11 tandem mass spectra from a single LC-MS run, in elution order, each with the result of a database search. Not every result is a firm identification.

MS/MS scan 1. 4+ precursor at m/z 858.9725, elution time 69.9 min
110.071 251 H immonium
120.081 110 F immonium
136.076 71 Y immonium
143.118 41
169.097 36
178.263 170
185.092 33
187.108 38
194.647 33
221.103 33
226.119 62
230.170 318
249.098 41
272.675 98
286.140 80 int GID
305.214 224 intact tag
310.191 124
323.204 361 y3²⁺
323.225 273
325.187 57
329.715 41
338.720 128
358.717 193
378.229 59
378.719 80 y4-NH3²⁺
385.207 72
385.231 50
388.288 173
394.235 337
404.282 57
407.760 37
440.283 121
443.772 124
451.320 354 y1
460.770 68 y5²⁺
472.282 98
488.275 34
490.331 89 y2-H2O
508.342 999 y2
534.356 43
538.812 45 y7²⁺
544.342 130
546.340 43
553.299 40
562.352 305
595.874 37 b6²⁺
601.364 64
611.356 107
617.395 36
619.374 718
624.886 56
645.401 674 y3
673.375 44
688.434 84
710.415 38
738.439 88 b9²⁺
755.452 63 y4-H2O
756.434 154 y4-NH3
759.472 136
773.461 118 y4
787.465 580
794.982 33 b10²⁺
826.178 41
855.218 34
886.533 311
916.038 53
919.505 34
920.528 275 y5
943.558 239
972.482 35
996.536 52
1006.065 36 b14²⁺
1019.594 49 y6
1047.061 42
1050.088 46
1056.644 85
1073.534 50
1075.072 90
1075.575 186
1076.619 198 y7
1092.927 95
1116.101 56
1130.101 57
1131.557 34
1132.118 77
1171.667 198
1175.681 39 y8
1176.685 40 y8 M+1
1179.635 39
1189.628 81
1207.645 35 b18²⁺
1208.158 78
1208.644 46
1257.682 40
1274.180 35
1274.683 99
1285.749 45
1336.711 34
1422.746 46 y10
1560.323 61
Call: [TMTpro]-AK[TMTpro]N[Ammonia-loss]TAIGIDLGTTYSC[Carbamidomethyl]VGVFQHGK[TMTpro] (0.70)

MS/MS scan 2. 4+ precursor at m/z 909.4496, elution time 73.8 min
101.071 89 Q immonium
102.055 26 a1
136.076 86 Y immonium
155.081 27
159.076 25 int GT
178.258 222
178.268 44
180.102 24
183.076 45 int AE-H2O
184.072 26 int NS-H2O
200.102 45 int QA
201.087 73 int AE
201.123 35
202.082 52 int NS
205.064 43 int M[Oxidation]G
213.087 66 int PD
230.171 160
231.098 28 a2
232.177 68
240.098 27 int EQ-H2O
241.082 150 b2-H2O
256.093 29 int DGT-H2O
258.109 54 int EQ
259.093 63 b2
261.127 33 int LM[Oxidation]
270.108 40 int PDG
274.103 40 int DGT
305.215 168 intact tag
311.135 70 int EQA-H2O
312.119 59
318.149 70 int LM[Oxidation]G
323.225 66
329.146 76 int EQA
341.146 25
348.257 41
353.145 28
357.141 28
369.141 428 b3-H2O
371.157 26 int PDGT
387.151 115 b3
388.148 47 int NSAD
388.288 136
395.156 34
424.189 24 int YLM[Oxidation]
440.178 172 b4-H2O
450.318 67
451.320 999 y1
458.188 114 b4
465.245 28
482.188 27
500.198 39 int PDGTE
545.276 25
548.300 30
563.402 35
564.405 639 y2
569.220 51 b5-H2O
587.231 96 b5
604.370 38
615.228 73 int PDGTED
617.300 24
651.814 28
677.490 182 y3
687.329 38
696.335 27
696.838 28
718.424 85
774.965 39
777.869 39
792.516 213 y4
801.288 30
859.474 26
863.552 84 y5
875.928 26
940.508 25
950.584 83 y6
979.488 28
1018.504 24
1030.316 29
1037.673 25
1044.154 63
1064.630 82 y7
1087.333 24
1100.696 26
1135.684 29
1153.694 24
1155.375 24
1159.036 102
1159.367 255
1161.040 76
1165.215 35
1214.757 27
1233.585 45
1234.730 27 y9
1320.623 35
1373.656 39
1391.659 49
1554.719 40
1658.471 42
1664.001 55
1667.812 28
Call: EEQAEPDGTEDADK[TMTpro]SAYLM[Oxidation]GLNSADLLK[TMTpro] (0.80); EEQAEP[Oxidation]DGTEDADK[TMTpro]SAYLMGLNSADLLK[TMTpro] (0.10)
Species: Mus musculus

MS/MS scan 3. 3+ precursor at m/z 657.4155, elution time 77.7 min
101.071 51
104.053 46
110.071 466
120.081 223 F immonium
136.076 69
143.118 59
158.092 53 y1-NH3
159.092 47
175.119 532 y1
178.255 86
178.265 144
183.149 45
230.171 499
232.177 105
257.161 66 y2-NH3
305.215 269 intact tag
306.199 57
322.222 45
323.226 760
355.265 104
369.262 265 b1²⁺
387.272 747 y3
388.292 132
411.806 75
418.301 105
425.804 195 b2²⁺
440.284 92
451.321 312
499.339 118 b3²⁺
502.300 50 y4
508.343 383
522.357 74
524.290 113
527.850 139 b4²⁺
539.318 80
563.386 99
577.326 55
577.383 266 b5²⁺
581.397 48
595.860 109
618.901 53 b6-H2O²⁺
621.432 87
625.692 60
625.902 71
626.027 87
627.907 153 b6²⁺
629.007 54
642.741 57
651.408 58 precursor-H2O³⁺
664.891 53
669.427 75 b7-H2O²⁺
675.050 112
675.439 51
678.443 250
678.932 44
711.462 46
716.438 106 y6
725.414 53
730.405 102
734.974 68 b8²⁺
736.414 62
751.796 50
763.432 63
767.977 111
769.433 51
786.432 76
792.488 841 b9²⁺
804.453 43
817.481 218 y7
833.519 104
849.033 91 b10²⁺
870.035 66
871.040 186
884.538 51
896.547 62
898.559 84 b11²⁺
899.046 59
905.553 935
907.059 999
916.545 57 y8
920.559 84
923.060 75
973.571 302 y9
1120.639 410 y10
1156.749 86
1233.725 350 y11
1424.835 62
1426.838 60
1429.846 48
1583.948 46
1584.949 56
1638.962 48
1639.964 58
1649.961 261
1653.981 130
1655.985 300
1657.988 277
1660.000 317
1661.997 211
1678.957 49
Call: [TMTpro]-K[TMTpro]IFGVTTLDIVR (0.99)
Chemical formula: C79[13C]14H158N18[15N]4O23 | Calculated mass: 1969.2221 Da | Bonds covered: 10 of 11 | Species: Mus musculus

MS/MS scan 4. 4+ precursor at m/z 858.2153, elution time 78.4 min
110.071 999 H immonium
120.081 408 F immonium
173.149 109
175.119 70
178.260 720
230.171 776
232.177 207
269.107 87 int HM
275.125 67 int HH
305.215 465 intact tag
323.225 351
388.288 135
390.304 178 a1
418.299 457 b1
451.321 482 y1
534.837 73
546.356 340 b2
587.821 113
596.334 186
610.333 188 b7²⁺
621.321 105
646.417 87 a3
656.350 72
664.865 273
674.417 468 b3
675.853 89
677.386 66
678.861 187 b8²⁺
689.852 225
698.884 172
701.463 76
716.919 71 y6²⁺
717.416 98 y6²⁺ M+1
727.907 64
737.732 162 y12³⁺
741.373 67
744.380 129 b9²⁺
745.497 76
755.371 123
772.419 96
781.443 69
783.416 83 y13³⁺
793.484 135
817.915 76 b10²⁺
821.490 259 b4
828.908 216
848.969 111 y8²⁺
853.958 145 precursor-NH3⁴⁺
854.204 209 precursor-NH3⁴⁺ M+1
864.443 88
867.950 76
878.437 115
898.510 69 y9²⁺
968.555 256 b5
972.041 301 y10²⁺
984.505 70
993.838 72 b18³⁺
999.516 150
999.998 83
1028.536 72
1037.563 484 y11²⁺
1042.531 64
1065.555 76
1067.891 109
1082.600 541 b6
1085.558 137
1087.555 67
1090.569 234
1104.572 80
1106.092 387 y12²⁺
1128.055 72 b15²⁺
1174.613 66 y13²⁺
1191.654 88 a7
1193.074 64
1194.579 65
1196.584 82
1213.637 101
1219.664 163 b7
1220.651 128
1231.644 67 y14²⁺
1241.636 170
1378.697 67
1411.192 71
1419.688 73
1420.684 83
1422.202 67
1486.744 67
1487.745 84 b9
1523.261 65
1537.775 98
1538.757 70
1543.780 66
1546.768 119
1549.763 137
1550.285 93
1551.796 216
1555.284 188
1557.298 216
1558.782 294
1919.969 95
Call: [TMTpro]-LQQFFNHHMFVLEQEEYK[TMTpro]K[TMTpro] with a sodium ion in place of a proton (+21.982 Da) (unlocalised) (0.90)

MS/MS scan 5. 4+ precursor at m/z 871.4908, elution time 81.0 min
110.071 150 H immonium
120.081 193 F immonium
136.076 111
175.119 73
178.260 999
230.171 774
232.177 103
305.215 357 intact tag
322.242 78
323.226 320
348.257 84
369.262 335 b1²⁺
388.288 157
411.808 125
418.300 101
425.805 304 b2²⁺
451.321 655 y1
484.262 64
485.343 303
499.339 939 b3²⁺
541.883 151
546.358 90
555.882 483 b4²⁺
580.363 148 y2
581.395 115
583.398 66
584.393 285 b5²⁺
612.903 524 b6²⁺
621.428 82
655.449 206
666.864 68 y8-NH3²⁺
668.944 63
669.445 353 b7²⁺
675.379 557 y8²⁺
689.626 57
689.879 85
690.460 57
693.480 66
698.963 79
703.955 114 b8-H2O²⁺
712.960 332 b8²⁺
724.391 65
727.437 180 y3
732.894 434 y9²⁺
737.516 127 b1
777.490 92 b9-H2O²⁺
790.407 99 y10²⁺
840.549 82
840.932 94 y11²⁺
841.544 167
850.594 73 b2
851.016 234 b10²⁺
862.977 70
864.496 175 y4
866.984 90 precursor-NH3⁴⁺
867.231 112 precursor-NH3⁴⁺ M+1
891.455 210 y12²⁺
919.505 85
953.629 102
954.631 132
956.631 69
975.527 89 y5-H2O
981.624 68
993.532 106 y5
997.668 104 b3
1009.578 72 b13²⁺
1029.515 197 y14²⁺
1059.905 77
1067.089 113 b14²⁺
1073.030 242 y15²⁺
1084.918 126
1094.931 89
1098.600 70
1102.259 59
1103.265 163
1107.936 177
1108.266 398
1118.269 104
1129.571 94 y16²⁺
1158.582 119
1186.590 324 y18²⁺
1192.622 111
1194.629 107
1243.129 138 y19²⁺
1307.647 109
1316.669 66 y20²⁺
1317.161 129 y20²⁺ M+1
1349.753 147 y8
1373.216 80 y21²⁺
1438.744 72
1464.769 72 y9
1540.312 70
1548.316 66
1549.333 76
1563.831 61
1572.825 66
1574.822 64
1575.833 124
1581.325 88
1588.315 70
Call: [TMTpro]-K[TMTpro]LFIGGLSFETTDDSLREHFEK[TMTpro] isolated at M+1 (0.99)
Chemical formula: C140[13C]21H252N32[15N]6O46 | Calculated mass: 3480.9075 Da | Bonds covered: 18 of 21

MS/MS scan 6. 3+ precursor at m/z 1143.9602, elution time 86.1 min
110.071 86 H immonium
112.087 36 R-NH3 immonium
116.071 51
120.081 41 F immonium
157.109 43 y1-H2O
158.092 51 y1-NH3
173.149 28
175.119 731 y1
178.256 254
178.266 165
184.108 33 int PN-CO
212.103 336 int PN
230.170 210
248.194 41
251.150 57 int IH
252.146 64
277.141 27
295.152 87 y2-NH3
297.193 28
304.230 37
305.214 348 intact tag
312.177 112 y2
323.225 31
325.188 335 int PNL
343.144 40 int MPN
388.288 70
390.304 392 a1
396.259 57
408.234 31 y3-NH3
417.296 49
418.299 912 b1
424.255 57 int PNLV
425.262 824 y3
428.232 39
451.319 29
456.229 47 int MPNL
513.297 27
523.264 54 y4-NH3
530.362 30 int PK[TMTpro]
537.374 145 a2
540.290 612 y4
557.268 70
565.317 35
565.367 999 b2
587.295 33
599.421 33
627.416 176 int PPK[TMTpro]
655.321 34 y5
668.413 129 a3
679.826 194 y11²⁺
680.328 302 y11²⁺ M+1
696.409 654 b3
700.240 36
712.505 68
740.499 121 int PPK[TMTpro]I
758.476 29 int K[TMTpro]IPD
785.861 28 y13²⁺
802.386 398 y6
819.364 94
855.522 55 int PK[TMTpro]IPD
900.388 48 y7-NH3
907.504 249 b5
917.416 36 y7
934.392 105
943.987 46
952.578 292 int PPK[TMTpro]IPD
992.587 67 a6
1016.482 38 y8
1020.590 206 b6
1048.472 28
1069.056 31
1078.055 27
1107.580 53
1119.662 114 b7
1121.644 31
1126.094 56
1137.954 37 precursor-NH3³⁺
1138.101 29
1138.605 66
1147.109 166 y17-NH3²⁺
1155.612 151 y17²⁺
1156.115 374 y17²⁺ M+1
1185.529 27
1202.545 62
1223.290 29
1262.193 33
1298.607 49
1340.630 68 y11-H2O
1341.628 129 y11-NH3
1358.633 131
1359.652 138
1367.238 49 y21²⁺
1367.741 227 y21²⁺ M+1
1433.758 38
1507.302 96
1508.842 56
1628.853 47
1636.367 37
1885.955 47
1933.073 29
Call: [TMTpro]-LFMPNLVPPK[TMTpro]IPDGERVDFDDIHR isolated at M+1 (0.90)
Chemical formula: C144[13C]14H248N36[15N]4O42S | Calculated mass: 3427.8572 Da | Bonds covered: 16 of 23 | Species: Mus musculus

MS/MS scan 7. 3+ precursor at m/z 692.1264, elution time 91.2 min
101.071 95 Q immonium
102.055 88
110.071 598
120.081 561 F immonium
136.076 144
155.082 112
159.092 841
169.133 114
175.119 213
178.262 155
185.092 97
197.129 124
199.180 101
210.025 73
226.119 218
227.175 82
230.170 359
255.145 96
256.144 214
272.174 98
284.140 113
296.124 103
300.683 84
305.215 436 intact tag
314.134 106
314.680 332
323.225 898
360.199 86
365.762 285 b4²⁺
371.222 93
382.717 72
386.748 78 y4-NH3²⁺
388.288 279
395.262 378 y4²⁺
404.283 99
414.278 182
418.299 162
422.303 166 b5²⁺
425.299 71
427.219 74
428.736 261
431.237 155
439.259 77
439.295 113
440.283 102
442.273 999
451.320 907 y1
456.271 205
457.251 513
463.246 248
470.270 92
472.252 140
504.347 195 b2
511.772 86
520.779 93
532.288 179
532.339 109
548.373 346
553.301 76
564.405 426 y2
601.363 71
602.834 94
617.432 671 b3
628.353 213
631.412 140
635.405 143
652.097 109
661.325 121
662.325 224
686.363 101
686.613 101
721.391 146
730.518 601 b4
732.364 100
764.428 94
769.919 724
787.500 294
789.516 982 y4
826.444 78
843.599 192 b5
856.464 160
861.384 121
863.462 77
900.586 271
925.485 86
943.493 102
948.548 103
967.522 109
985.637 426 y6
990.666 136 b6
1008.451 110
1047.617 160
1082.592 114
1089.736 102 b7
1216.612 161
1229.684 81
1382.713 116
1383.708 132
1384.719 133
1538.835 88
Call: K[TMTpro]AIIIFVPVPQLK[TMTpro] (0.95)
Chemical formula: C89[13C]14H174N18[15N]4O21 | Calculated mass: 2073.3575 Da | Bonds covered: 9 of 12 | Species: Mus musculus

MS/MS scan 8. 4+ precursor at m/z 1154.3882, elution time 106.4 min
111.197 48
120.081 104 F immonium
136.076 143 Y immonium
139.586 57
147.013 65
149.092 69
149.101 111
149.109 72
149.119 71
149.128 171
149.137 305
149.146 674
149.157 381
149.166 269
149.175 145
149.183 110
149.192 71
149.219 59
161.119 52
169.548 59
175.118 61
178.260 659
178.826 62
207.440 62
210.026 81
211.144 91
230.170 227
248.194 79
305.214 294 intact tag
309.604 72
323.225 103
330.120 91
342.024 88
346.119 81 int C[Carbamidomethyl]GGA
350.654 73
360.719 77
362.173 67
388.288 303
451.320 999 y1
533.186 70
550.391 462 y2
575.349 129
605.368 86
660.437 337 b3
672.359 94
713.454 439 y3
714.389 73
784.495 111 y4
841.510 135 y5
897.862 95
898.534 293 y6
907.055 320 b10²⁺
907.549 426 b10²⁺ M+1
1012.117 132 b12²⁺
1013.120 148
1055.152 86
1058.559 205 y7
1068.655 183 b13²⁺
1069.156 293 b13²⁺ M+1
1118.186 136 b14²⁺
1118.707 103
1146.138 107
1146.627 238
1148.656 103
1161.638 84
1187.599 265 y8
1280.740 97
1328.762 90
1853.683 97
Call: LNK[TMTpro]PFLFDTK[TMTpro]PLIVQYEVNFQNGIEC[Carbamidomethyl]GGAYVK[TMTpro] (0.90)
Chemical formula: C196[13C]21H336N44[15N]6O57S | Calculated mass: 4613.5178 Da | Bonds covered: 13 of 31 | Species: Mus musculus

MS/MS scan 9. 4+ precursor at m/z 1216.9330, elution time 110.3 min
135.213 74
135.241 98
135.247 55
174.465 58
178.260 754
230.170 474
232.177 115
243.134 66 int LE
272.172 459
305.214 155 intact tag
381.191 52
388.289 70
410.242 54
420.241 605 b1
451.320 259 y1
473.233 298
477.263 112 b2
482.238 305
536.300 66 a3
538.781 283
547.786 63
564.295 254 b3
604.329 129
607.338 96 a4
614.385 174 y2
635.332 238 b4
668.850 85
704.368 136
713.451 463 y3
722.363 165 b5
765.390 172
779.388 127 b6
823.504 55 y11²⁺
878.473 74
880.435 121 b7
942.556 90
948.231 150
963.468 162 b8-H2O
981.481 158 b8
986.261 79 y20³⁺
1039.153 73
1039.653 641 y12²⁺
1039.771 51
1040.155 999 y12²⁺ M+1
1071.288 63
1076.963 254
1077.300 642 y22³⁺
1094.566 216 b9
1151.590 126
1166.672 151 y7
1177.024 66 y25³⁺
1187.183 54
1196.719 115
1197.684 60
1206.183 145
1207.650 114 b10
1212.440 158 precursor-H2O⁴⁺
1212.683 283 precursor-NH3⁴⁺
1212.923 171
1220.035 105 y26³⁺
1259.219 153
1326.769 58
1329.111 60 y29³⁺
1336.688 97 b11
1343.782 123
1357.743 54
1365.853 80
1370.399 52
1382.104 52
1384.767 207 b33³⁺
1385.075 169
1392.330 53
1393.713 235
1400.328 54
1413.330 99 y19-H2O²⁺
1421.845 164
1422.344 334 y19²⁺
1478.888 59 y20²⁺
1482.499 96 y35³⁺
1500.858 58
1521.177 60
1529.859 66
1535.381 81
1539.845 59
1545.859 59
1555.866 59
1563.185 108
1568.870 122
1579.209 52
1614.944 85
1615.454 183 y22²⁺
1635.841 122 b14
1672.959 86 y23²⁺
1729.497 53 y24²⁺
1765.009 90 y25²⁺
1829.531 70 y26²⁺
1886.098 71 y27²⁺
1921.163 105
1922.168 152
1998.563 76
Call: [TMTpro]-DGSASGTTLLEALDC[Carbamidomethyl]ILPPTR[Deamidated]PTDK[TMTpro]PLRLPLQDVYK[TMTpro] (0.75); [TMTpro]-DGSASGTTLLEALDC[Carbamidomethyl]ILPPTRPTDK[TMTpro]PLR[Deamidated]LPLQDVYK[TMTpro] (0.10)
Species: Mus musculus

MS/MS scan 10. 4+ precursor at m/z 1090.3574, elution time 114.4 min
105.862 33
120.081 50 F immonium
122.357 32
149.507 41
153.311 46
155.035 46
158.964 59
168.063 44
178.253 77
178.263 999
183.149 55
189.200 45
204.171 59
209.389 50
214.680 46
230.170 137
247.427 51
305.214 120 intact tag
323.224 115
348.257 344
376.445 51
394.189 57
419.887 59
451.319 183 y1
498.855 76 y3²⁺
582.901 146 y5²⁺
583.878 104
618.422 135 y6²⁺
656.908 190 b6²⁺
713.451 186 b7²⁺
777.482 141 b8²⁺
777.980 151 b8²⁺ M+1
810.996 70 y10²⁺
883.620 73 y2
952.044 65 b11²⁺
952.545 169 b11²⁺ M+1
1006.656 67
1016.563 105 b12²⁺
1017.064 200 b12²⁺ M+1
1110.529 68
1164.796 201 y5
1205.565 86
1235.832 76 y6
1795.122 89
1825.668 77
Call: [TMTpro]-SK[TMTpro]IVEFLQSFDEITAM[Oxidation]TGDGVNDAPALK[TMTpro]K[TMTpro] isolated at M+1 (0.80); [TMTpro]-SK[TMTpro]IVEFLQSFDEITAM[Oxidation]TGDGVN[Deamidated]DAPALK[TMTpro]K[TMTpro] (0.05)
Species: Mus musculus

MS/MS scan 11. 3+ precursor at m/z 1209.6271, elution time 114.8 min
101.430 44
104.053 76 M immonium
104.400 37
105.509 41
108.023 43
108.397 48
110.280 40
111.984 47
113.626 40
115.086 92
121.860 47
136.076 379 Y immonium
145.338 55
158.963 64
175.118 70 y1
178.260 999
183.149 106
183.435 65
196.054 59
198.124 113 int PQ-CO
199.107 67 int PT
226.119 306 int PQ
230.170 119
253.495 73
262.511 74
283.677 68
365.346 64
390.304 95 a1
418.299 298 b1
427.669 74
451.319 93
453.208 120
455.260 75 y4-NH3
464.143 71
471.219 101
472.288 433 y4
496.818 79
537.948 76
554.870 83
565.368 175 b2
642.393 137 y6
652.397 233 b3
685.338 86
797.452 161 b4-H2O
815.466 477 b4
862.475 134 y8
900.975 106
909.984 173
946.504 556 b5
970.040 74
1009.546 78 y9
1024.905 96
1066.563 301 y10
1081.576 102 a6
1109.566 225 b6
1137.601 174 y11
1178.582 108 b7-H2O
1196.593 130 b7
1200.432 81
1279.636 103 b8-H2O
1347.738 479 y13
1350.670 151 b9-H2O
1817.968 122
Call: [TMTpro]-LFSYMYSTAPTPQP[Oxidation]GTGGTPLAGFGYGLPISR isolated at M+2 (0.55); [TMTpro]-LFSYMYSTAP[Oxidation]TPQPGTGGTPLAGFGYGLPISR isolated at M+2 (0.15); [TMTpro]-LFSYMYSTAPTP[Oxidation]QPGTGGTPLAGFGYGLPISR isolated at M+2 (0.15)
Species: Mus musculus

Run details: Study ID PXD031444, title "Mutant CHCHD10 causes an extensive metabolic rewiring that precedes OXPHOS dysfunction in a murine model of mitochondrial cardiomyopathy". The sample comes from Mus musculus. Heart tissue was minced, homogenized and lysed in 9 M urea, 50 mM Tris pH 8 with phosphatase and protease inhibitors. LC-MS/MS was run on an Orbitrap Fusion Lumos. Proteins were digested with trypsin. Fragment spectra were generated by HCD and measured on Orbitrap Fusion Lumos.